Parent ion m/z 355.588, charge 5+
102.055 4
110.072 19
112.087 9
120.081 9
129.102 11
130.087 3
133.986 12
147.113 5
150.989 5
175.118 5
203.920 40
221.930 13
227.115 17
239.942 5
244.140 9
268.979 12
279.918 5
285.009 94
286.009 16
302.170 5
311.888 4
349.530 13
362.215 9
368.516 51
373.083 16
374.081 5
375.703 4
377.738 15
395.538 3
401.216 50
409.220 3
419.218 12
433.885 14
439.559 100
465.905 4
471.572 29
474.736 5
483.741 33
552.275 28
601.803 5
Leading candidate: SRTQVVHESFQGRSR (prob. 99%)
Modified residues: none | Calculated mass: 1772.9030 Da | Matched intensity: 33% | Protein match: Myelin-associated glycoprotein (Mag, P20917) | Protein positions: 76-90 | Protein's organism: Mus musculus | Precursor neutral mass: 1772.904 Da
Ions assigned: 368.516 y9^3 | 483.741 y8^2 | 552.275 y9^2 | 110.072 immonium H | 227.115 b2-NH3 | 433.885 b11^3 | 419.218 y7^2 | 120.081 immonium F | 244.140 b2 | 112.087 immonium R-NH3 | 175.118 y1 | 474.736 y8-H2O^2 | 601.803 y10^2 | 302.170 y5^2 | 102.055 immonium E | 375.703 y6^2

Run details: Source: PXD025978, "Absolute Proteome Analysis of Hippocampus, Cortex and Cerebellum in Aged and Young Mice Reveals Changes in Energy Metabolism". The sample is from Mus musculus. Brain regions lysed in SDS; MED FASP digestion with LysC then trypsin without cysteine alkylation; LC-MS/MS on Q Exactive HF; MaxQuant analysis with total protein approach quantification. Sample details: strain: C57BL/10J; extract: SDS lysate, MED FASP LysC and trypsin digest. The peptides come from proteins digested with trypsin. Instrument: Q Exactive HF; fragmentation: HCD.